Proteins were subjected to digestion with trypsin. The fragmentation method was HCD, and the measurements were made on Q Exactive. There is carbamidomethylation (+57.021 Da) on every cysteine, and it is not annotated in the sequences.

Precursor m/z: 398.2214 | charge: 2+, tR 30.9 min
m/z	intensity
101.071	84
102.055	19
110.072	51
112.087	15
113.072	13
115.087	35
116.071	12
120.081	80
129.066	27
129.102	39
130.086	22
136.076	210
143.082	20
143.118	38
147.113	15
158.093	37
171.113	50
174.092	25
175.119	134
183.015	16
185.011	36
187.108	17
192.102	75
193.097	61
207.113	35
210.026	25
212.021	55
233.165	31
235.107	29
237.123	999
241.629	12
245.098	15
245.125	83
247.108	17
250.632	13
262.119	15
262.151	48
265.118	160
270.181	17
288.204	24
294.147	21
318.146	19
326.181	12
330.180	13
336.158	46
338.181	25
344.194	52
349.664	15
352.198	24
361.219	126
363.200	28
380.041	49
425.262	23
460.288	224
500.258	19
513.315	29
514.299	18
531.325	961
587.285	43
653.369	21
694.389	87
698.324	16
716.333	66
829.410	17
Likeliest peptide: TYAVVSR
Chance of being right: 99%
PTMs: none
Chemical formula: C35H58N10O11
Calculated monoisotopic mass: 794.4287 Da
Precursor mass error: -0.5 ppm
Intensity explained: 74%
Assignments: 237.12 -> a2; 531.33 -> y5; 460.29 -> y4; 136.08 -> Imm-Y; 265.12 -> b2; 175.12 -> y1; 361.22 -> y3; 694.39 -> y6; 245.13 -> y2-17; 344.19 -> y3-17; 171.11 -> internal AV; 262.15 -> y2; 336.16 -> b3; 143.12 -> internal AV-28; 158.09 -> y1-17; 207.11 -> internal YA-28; 235.11 -> internal YA; 513.32 -> y5-18; 318.15 -> b3-18; 514.30 -> y5-17; 247.11 -> b2-18; 270.18 -> internal AVV; 187.11 -> internal VS; 112.09 -> Imm-R-17